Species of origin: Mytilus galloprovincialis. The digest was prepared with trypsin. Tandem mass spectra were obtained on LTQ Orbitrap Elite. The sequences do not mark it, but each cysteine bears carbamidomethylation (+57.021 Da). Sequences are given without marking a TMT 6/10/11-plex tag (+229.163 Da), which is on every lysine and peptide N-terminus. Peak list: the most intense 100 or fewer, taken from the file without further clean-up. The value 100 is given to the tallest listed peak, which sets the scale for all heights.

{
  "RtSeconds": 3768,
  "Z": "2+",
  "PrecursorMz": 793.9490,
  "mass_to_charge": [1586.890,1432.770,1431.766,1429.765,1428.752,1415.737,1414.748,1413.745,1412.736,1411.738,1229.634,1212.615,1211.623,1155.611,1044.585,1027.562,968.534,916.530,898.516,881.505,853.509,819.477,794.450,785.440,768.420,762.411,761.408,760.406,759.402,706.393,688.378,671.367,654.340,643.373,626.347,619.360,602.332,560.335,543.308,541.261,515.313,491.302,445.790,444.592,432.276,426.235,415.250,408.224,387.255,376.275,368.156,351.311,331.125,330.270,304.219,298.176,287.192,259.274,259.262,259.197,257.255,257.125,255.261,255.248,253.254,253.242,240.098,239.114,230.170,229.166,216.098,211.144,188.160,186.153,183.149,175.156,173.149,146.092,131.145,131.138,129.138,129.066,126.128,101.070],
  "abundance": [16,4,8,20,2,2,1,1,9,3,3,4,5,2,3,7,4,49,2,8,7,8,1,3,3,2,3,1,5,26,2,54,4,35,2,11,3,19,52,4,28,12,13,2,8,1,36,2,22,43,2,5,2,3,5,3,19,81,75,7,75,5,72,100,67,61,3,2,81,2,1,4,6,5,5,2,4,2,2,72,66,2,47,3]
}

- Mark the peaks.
  101.070 = Q immonium | 126.128 = tag reporter | 129.138 = tag reporter | 131.138 = tag reporter | 131.145 = tag reporter | 230.170 = intact tag | 259.197 = a1 | 287.192 = b1 | 298.176 = int(PLS) | 331.125 = int(SQD) | 376.275 = y1 | 387.255 = a2 | 415.250 = b2 | 426.235 = int(QPLS) | 491.302 = y2 | 515.313 = a3 | 541.261 = int(PLSQD) | 543.308 = b3 | 602.332 = y3-NH3 | 619.360 = y3 | 643.373 = a4 | 654.340 = b4-NH3 | 671.367 = b4 | 688.378 = y4-H2O | 706.393 = y4 | 768.420 = b5 | 785.440 = p-NH3^2+ | 819.477 = y5 | 853.509 = a6 | 881.505 = b6 | 898.516 = y6-H2O | 916.530 = y6 | 968.534 = b7 | 1027.562 = y7-NH3 | 1044.585 = y7 | 1155.611 = y8-NH3 | 1211.623 = b9 | 1212.615 = b9 isotope | 1586.890 = p

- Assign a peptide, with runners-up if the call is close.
  GQQQPLSQDK
Confidence: 99%